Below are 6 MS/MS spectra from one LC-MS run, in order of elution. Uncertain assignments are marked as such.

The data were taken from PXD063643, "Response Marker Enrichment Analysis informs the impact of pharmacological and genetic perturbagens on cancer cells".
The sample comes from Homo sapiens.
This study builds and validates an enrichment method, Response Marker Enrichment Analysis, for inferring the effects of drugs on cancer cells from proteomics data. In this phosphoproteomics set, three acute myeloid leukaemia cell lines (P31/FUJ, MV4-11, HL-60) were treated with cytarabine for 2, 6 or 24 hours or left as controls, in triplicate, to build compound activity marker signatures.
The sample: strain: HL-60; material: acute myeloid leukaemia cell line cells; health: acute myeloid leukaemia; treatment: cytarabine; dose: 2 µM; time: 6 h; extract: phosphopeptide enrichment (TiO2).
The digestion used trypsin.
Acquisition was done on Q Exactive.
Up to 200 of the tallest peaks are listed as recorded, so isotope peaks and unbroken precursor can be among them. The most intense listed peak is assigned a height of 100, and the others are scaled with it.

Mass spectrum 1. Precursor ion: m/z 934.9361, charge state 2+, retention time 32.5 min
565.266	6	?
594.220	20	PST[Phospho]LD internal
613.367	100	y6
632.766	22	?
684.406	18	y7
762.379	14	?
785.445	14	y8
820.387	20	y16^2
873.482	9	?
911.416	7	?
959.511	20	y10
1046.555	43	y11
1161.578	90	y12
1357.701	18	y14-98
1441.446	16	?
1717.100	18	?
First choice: SAAPST[Phospho]LDSSSTAPAQLGK
Est. probability: 0.50
Next best: SAAPS[Phospho]TLDSSSTAPAQLGK (0.35)

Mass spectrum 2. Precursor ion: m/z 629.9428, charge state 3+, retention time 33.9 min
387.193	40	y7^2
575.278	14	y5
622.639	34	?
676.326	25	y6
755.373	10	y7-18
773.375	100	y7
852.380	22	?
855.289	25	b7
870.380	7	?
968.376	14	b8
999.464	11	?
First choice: KNSS[Phospho]QDDLFPTSDTPR
Est. probability: 0.45
Next best: KNS[Phospho]SQDDLFPTSDTPR (0.45)

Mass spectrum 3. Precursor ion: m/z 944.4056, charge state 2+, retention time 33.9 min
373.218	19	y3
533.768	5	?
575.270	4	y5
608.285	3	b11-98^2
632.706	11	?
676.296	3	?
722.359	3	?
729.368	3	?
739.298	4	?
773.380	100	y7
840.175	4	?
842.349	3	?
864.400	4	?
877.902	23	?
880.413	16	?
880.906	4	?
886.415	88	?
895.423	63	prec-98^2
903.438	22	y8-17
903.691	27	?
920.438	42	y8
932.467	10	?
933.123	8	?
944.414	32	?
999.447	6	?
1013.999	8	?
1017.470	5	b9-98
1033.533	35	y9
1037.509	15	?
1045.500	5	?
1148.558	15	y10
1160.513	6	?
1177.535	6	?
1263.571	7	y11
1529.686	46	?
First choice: KNSS[Phospho]QDDLFPTSDTPR
Est. probability: 0.50
Next best: KNS[Phospho]SQDDLFPTSDTPR (0.40)

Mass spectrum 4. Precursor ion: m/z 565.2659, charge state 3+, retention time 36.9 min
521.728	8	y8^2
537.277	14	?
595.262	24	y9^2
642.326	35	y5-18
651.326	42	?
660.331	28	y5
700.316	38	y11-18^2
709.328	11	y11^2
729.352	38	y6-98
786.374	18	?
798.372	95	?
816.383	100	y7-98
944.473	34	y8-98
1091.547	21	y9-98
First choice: YIEVFKSS[Phospho]QEEVR
Est. probability: 0.80
Next best: YIEVFKS[Phospho]SQEEVR (0.15)

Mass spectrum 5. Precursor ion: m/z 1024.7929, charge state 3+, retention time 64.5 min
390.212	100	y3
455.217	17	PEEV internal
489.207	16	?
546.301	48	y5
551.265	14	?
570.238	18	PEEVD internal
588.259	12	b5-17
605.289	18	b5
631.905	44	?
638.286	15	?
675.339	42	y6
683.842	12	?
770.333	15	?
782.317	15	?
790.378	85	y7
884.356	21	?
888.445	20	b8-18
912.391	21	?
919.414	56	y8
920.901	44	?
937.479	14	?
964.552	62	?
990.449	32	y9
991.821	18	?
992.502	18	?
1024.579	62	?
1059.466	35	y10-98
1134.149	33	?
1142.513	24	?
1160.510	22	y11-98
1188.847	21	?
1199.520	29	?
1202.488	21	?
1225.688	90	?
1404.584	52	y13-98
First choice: VLDNYLTSPLPEEVDETS[Phospho]AEDEGVSQR
Est. probability: 0.85
Next best: VLDNYLTSPLPEEVDET[Phospho]SAEDEGVSQR (0.05)
Residues the ladder does not order: V1-Y5, L6-S18, G23-V24, S25-R27

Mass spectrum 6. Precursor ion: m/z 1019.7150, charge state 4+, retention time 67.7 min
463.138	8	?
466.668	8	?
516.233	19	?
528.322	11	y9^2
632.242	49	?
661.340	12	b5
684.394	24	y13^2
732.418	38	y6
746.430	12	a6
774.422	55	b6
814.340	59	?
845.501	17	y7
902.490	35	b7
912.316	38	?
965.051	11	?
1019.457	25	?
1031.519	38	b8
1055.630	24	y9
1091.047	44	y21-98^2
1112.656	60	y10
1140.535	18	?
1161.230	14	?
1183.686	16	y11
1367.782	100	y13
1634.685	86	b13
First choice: RTFQQIQEEEDDDYPGSYS[Phospho]PQDPSAGPLLTEELIK
Est. probability: 0.65
Next best: RTFQQIQEEEDDDYPGS[Phospho]YSPQDPSAGPLLTEELIK (0.15)